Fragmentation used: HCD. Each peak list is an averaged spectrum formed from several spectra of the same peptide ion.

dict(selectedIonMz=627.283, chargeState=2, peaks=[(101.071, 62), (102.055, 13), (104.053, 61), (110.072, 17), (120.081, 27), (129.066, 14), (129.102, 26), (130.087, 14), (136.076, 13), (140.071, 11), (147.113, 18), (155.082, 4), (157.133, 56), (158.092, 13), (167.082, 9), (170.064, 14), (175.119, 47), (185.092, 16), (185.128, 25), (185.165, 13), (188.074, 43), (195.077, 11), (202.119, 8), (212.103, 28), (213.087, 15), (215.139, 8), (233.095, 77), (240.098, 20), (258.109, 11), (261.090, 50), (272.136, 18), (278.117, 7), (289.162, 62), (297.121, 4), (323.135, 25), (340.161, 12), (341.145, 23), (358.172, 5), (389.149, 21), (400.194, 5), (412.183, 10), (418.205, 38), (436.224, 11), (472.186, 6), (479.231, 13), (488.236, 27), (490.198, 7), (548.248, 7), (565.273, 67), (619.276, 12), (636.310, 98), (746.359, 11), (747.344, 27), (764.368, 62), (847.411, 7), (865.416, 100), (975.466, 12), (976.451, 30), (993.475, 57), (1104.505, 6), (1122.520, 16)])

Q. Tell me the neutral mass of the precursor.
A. Evaluating 2 × (m/z − 1.00728) gives 1252.551 Da.

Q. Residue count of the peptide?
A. The peptide has 10 residues.

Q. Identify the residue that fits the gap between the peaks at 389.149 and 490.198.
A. A residue mass of 101.048, that of threonine (T), matches the observed gap of 101.049.

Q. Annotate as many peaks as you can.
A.
865.42,y7
636.31,y5
233.10,a2
565.27,y4
101.07,immonium Q
764.37,y6
289.16,y2
104.05,immonium M
993.48,y8
261.09,b2
175.12,y1
418.21,y3
976.45,y8-NH3
120.08,immonium F
488.24,y8-H2O++
747.34,y6-NH3
389.15,b3
240.10,internal-EQ-H2O
272.14,y2-NH3
1122.52,y9
158.09,y1-NH3
102.06,immonium E
975.47,y8-H2O
340.16,internal-QTQ-H2O
258.11,internal-EQ
746.36,y6-H2O
490.20,b4
847.41,y7-H2O
548.25,y4-NH3
1104.51,y9-H2O
472.19,b4-H2O
400.19,y3-H2O
358.17,internal-QTQ

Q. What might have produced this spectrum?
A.
1. MEQTQAFENR (confidence 0.99)

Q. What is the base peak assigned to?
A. m/z 865.416 is labelled y7, which refers to the last 7 residues (TQAFENR), charge 1+.